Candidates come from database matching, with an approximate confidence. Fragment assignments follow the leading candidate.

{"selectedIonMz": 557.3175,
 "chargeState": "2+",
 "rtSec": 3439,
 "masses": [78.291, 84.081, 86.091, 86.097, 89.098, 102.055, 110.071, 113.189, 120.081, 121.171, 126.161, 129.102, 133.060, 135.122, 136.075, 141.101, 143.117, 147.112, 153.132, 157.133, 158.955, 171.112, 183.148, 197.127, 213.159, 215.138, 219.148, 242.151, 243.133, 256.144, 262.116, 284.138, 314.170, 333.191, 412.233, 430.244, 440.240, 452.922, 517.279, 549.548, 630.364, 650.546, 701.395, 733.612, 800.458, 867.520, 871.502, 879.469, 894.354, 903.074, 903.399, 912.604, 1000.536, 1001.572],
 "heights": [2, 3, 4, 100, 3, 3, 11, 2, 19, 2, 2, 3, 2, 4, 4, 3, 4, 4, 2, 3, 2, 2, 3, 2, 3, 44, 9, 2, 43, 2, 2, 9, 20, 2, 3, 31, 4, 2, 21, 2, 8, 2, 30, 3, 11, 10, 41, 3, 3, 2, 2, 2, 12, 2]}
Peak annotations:
86.097: imm(L/I)
215.138: a2
243.133: b2
871.502: y8
430.244: y3
701.395: y6
517.279: y4
314.170: b3
1000.536: y9
800.458: y7
284.138: int PW
630.364: y5
143.117: int AV-CO
147.112: y1
102.055: imm(E)
129.102: y1-H2O
412.233: y3-H2O
84.081: imm(K-NH3)
242.151: int AVA
171.112: int AV
333.191: y2
256.144: int PW-CO
Proposed sequence: IEAVAISPWK
Probability: 0.99
Mods: none
Chemical formula: C53H84N12O14
Cleavages seen: 9 of 9
Neutral mass: 1112.620 Da
Order not shown by the fragments: none

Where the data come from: Species of origin: Homo sapiens. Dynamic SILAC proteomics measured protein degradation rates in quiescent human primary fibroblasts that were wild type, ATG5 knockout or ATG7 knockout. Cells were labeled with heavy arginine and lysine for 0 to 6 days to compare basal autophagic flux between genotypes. The sample: strain: HCA2-hTert; material: primary fibroblasts; genotype: ATG7 knockout; treatment: heavy SILAC labeling (13C6 Arg, 13C6 Lys); time: 4 days of labeling; medium: SILAC MEM with 15% dialyzed FBS; setting: confluent quiescent culture. Fragmentation method: HCD.